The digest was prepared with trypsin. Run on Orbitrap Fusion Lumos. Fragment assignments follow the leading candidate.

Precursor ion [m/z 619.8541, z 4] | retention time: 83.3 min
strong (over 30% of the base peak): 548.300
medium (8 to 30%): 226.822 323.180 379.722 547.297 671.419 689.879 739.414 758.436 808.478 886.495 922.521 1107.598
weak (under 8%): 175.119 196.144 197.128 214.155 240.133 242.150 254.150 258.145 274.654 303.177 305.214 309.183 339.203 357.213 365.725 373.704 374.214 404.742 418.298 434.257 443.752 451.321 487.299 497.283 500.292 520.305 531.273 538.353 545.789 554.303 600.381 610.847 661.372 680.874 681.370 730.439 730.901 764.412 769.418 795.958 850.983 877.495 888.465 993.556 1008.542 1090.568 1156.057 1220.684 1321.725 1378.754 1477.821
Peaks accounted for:
m/z 175.12: y1+
m/z 303.18: y2+
m/z 374.21: y3+
m/z 487.30: y4+
m/z 600.38: y5+
m/z 671.42: y6+
m/z 808.48: y7+
m/z 404.74: y7++
m/z 922.52: y8+
m/z 993.56: y9+
m/z 497.28: y9++
m/z 1107.60: y10+
m/z 554.30: y10++
m/z 1220.68: y11+
m/z 610.85: y11++
m/z 1321.73: y12+
m/z 661.37: y12++
m/z 1378.75: y13+
m/z 689.88: y13++
m/z 1477.82: y14+
m/z 739.41: y14++
m/z 795.96: y15++
m/z 434.26: b1+
m/z 548.30: b2+
m/z 758.44: b4+
m/z 886.50: b5+
m/z 1090.57: y10-NH3+
m/z 545.79: y10-NH3++
m/z 680.87: y13-H2O++
m/z 681.37: y13-NH3++
m/z 730.90: y14-NH3++
m/z 850.98: y16-H2O++
m/z 531.27: b2-NH3+
m/z 520.31: a2+
m/z 730.44: a4+
m/z 214.16: internal LQ-CO
m/z 240.13: internal VGT-H2O
m/z 242.15: internal LQ
m/z 258.15: internal VGT
m/z 339.20: internal PLQ
m/z 305.21: intact tag
Candidate peptides:
* [TMTpro]-ENPLQIVGTINANHALLAQR [confident]
Elemental formula: C102[13C]7H183N31[15N]2O32; Theoretical neutral mass: 2475.3882 Da; Mass error: -0.4 ppm; Matched intensity: 76%; Cleavages seen: 18 of 19; Order not shown by the fragments: P3-L4